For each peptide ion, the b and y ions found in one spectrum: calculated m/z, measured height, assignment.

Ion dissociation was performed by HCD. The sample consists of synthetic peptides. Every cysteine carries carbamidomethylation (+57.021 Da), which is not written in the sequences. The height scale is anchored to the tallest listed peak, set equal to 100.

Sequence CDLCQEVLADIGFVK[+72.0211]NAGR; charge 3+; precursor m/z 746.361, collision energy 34
175.119 23 y1
232.140 10 y2
303.178 9 y3
358.706 5 y6++
417.220 20 y4
617.337 41 y5
716.401 26 y13++
716.405 26 y6
863.473 31 y7
920.495 100 y8
1033.579 11 y9
1148.606 21 y10
1219.643 13 y11
1332.727 5 y12

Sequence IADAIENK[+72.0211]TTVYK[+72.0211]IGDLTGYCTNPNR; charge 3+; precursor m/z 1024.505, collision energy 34
175.119 5 y1
185.128 4 b2
300.155 15 b3
301.156 3 y5++
371.193 100 b4
484.277 16 b5
796.414 7 b13++
1228.642 14 b11
1591.821 14 b13
1704.905 32 b14

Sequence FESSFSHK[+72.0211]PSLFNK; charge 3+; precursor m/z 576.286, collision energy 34
147.113 47 y1
261.156 46 y2
261.158 46 y4++
277.118 50 b2
364.150 7 b3
408.224 29 y3
521.308 9 y4
521.788 12 y8++
565.304 14 y9++
608.340 9 y5
638.838 9 y10++
660.317 4 b11++
682.354 14 y11++
705.393 100 y6
725.870 56 y12++
790.391 13 y13++
905.509 30 y7
1022.458 5 b8
1042.568 13 y8
1129.600 12 y9
1319.627 5 b11

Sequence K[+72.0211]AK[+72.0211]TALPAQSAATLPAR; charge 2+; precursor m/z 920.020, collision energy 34
175.119 4 y1
272.160 9 b2
343.209 11 y3
456.293 3 y4
472.277 23 b3
557.341 4 y5
573.324 3 b4
598.343 1 y12++
628.378 2 y6
644.361 4 b5
699.415 2 y7
757.445 2 b6
786.447 5 y8
914.505 2 y9
985.543 4 y10
1082.595 100 y11
1195.679 18 y12
1266.716 14 y13
1367.764 17 y14
1567.880 6 y15
1638.917 2 y16

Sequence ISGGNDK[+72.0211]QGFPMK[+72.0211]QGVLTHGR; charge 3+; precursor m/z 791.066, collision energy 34
175.119 16 y1
185.103 5 y3++
201.123 14 b2
232.140 24 y2
235.627 4 y4++
292.169 2 y5++
315.166 3 b4
369.199 29 y3
370.214 3 y7++
372.680 3 b7++
429.209 27 b5
434.243 3 y8++
465.220 2 b9++
470.247 49 y4
534.301 8 y9++
544.236 11 b6
583.331 51 y5
599.822 4 y10++
648.348 73 y11++
682.399 13 y6
721.882 10 y12++
739.421 98 y7
744.352 5 b7
750.393 9 y13++
814.422 3 y14++
867.480 85 y8
872.411 8 b8
914.480 5 y15++
929.432 8 b9
971.994 3 y16++
1057.526 3 y18++
1067.596 48 y9
1076.501 12 b10
1086.037 2 y19++
1198.636 16 y10
1295.689 100 y11
1304.594 5 b12
1442.757 6 y12
1499.779 15 y13
1627.837 4 y14

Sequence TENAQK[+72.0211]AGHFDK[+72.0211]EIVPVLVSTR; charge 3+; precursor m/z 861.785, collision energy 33
175.119 12 y1
231.098 13 b2
345.140 6 b3
363.199 5 y3
386.240 8 y7++
416.178 6 b4
435.774 1 y8++
462.267 6 y4
544.236 2 b5
575.351 13 y5
636.286 1 b11++
674.420 5 y6
736.344 3 b12++
744.352 2 b6
771.472 100 y7
800.866 6 b13++
856.473 2 y14++
870.541 22 y8
884.983 2 y15++
920.502 3 y16++
983.625 10 y9
1009.470 2 b9
1020.560 3 y17++
1120.108 3 y19++
1156.538 2 b10
1177.129 3 y20++
1241.651 24 y21++
1271.565 4 b11
1312.783 3 y11
1427.810 3 y12
1471.681 2 b12
1574.879 4 y13
1600.724 5 b13
1713.808 2 b14
1812.876 2 b15

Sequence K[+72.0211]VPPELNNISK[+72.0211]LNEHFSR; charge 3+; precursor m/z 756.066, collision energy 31
175.119 10 y1
262.151 6 y2
273.643 4 y4++
300.192 16 b2
368.716 1 b6++
395.186 4 y6++
397.245 1 b3
409.219 11 y3
451.728 2 y7++
494.297 1 b4
546.278 13 y4
551.786 2 y8++
595.302 3 y9++
651.844 1 y10++
675.321 9 y5
708.865 2 y11++
736.424 1 b6
739.417 1 b12++
765.887 3 y12++
789.364 13 y6
822.429 5 y13++
886.950 4 y14++
902.448 10 y7
935.476 12 y15++
964.510 1 b8
984.003 100 y16++
1003.023 1 b16++
1102.564 3 y8
1164.626 1 b10
1189.596 17 y9
1302.680 4 y10
1416.723 1 y11
1530.766 1 y12
1869.945 1 y15

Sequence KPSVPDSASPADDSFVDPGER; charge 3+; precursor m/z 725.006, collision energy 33
157.097 1 b3++
175.119 8 y1
226.155 3 b2
229.622 2 y4++
412.255 12 b4
435.222 2 b9++
458.236 100 y4
519.267 2 b11++
573.263 12 y5
624.335 3 b6
652.791 4 y12++
672.331 14 y6
677.810 1 b14++
711.367 2 b7
782.404 8 b8
819.400 15 y7
869.436 24 b9
906.432 10 y8
1021.458 6 y9
1037.526 3 b11
1136.485 6 y10
1207.523 5 y11
1267.580 2 b13
1304.575 4 y12
1354.612 3 b14